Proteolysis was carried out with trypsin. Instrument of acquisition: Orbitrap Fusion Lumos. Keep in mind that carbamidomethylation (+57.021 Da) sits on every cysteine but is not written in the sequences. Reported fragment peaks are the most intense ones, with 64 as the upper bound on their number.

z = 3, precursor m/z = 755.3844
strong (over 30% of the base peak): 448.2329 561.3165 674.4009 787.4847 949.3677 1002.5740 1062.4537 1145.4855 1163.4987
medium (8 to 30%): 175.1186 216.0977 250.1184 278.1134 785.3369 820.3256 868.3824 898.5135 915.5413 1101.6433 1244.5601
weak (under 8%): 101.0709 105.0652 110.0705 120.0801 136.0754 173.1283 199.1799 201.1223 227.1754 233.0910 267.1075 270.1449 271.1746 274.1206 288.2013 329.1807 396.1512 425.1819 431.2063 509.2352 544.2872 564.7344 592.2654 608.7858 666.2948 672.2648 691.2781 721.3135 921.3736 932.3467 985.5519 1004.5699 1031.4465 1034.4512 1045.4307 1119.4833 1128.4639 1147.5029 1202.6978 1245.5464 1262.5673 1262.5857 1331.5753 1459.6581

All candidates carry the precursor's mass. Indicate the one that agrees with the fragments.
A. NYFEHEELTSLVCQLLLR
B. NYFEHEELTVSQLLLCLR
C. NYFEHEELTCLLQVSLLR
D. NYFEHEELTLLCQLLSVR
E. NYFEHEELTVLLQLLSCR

B, peptide NYFEHEELTVSQLLLCLR. Matched b and y ions per candidate: 11 for A, 18 for B, 11 for C, 10 for D and 12 for E.

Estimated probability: 99%
Peak identities:
imm Q: 101.0709
imm H: 110.0705
imm F: 120.0801
imm Y: 136.0754
TV-CO internal: 173.1283
y_1: 175.1186
LL-CO internal: 199.1799
TV internal: 201.1223
SQ internal: 216.0977
LL internal: 227.1754
a_2: 250.1184
EH internal: 267.1075
y_2-NH3: 271.1746
LC internal: 274.1206
b_2: 278.1134
y_2: 288.2013
SQL internal: 329.1807
EHE internal: 396.1512
b_3: 425.1819
y_3-NH3: 431.2063
y_3: 448.2329
HEEL internal: 509.2352
y_4-NH3: 544.2872
y_4: 561.3165
b_11-H2O 2+: 666.2948
y_5: 674.4009
b_5: 691.2781
y_6: 787.4847
b_6: 820.3256
y_7-NH3: 898.5135
y_7: 915.5413
a_7: 921.3736
b_7-NH3: 932.3467
b_7: 949.3677
y_8-NH3: 985.5519
y_8: 1002.5740
a_8: 1034.4512
b_8-NH3: 1045.4307
b_8: 1062.4537
y_9: 1101.6433
b_9-H2O: 1145.4855
b_9: 1163.4987
y_10: 1202.6978
b_10-H2O: 1244.5601
b_10-NH3: 1245.5464
b_10: 1262.5673
b_12-H2O: 1459.6581